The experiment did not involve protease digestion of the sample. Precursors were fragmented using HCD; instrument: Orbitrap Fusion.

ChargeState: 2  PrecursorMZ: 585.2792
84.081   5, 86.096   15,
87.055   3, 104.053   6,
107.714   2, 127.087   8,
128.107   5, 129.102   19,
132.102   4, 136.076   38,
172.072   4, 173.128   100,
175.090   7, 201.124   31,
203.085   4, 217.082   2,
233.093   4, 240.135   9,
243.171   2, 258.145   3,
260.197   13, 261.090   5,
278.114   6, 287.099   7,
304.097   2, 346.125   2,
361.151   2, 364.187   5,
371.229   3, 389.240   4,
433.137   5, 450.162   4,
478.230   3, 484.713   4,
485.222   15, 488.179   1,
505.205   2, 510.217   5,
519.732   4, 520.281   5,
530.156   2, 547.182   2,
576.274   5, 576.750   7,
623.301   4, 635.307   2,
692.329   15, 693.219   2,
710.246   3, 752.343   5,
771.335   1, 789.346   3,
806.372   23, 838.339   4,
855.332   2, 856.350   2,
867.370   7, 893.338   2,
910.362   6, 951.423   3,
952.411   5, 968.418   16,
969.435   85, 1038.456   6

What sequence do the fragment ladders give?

The precursor at m/z 585.2792, charge 2+, has a neutral mass of 1168.544 Da.

From a start of water plus a proton (19.018), the y ions read from the C-terminal end:
y1 132.102: +113.084 = L/I
y2 260.197: +128.095 = K
y3 389.240: +129.043 = E
y4 520.281: +131.041 = M
y5 635.307: +115.026 = D
y6 692.329: +57.022 = G
y7 806.372: +114.043 = N
y8 969.435: +163.063 = Y
The gap from the last y ion to the whole peptide (MH+) is 200.12, which corresponds to a gap (could be L/I + S, or T + V, in either order)

b series, read from the N-terminus, starting from a proton (1.007):
b2 201.124: +200.117 = a gap (could be L/I + S, or T + V, in either order)
b3 364.187: +163.063 = Y
b4 478.230: +114.043 = N
b(n) 910.362: +432.132 = a gap of unknown composition
b(n) 1038.456: +128.094 = K
Going from the last b ion to the whole peptide (MH+ minus water): 113.08 = L/I

Partial sequence: [200.117 Da]YNGDMEKL. Mass does not tell L from I, so L stands for either.

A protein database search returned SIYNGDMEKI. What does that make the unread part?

SI accounts for the 200.117 gap (calc. 200.116).
Calculated mass 1168.543 Da; observed 1168.544 Da.

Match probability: 99%
Fragment assignments: 132.102: y1; 260.197: y2; 389.240: y3; 520.281: y4; 635.307: y5; 692.329: y6; 806.372: y7; 969.435: y8; 485.222: y8^2; 201.124: b2; 364.187: b3; 478.230: b4; 910.362: b8; 1038.456: b9; 519.732: b9^2; 243.171: y2-NH3; 371.229: y3-H2O; 789.346: y7-NH3; 951.423: y8-H2O; 952.411: y8-NH3; 893.338: b8-NH3; 173.128: a2; 576.274: p-H2O^2; 172.072: NG internal; 240.135: EK-H2O internal; 258.145: EK internal; 261.090: ME internal; 278.114: YN internal; 287.099: NGD internal; 304.097: GDM internal; 433.137: GDME internal; 450.162: YNGD internal; 84.081: immonium K-NH3; 86.096: immonium L/I; 87.055: immonium N; 104.053: immonium M; 136.076: immonium Y